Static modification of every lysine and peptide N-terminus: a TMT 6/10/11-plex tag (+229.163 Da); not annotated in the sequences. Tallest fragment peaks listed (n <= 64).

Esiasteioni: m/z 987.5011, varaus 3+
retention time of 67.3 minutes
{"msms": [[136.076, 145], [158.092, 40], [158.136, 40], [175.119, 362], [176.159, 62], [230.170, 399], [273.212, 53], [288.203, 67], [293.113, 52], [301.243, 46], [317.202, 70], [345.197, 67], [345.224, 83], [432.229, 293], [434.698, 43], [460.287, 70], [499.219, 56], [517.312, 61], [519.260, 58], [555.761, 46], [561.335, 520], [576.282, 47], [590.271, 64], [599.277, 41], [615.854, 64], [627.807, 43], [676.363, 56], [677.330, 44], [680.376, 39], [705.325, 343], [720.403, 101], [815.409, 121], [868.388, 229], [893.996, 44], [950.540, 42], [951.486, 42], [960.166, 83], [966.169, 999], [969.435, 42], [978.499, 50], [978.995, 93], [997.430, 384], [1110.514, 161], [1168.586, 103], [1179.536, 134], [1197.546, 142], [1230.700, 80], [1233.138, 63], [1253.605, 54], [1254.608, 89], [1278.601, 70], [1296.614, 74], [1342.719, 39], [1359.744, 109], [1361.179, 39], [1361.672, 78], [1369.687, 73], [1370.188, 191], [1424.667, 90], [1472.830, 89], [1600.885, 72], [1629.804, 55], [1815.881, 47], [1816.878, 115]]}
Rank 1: SDSGEYELSVQIENM[Oxidation]KDTATIR (confident, 99%)
PTMs: oxidation on M15 | Elemental formula: C119[13C]8H208N30[15N]2O46S | Theoretical neutral mass: 2959.4850 Da | Error: -1.2 ppm | Explained intensity: 70% | Backbone bonds with an ion: 17 of 21 | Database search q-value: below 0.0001 | Organism: Equus caballus | Measured neutral mass: 2959.481 Da
Identified fragments: 175.119 is y1; 288.203 is y2; 460.287 is y4; 561.335 is y5; 676.363 is y6; 517.312 is y7 2+; 317.202 is b1; 432.229 is b2; 519.260 is b3; 576.282 is b4; 705.325 is b5; 868.388 is b6; 997.430 is b7; 1110.514 is b8; 1197.546 is b9; 1296.614 is b10; 1424.667 is b11; 158.092 is y1-NH3; 1230.700 is y9-CH4SO; 1359.744 is y10-CH4SO; 1472.830 is y11-CH4SO; 1600.885 is y12-CH4SO; 1179.536 is b9-H2O; 1278.601 is b10-H2O; 677.330 is a5; 969.435 is a7; 966.169 is prec-CH4SO 3+; 293.113 is internal EY; 136.076 is imm(Y); 230.170 is cleaved tag

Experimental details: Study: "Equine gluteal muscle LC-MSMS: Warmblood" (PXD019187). Sampled organism(s): Equus caballus. Proteins were proteolysed with trypsin. Spectrometer: Q Exactive HF.